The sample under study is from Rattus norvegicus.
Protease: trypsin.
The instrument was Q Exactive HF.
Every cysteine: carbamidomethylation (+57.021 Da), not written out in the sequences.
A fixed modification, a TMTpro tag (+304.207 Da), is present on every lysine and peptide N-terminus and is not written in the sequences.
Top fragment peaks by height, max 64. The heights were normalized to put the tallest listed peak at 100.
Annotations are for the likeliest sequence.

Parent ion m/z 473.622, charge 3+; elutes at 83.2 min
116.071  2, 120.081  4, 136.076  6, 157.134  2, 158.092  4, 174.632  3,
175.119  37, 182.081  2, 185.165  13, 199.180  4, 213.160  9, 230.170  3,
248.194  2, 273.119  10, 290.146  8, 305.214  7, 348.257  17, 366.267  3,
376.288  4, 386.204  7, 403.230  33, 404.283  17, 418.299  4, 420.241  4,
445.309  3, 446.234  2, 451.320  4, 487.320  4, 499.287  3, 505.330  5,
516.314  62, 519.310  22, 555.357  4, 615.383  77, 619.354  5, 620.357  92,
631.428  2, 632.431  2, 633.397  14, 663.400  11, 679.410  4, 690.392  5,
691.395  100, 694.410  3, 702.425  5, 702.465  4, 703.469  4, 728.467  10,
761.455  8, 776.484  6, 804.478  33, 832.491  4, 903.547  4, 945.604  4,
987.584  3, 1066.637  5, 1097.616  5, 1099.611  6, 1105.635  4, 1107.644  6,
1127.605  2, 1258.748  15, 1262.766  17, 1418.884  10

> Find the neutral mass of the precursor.
Applying (m/z − 1.00728) × 3 yields 1417.844 Da.

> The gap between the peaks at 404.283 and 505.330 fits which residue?
It works out to 101.047, which fits threonine (T) (residue mass 101.048).

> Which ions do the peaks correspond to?
y1: 175.119
y2: 290.146
y3: 403.230
y4: 516.314
y5: 615.383
y6: 728.467
b1: 404.283
b2: 505.330
b3: 620.357
b4: 691.395
b5: 804.478
b6: 903.547
y1-NH3: 158.092
y2-NH3: 273.119
y3-NH3: 386.204
y4-NH3: 499.287
b2-H2O: 487.320
a1: 376.288
a4: 663.400
a5: 776.484
int(IV-CO): 185.165
int(IV): 213.160
tag ion: 305.214

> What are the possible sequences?
VTDAIVLLDR
Probability: 99%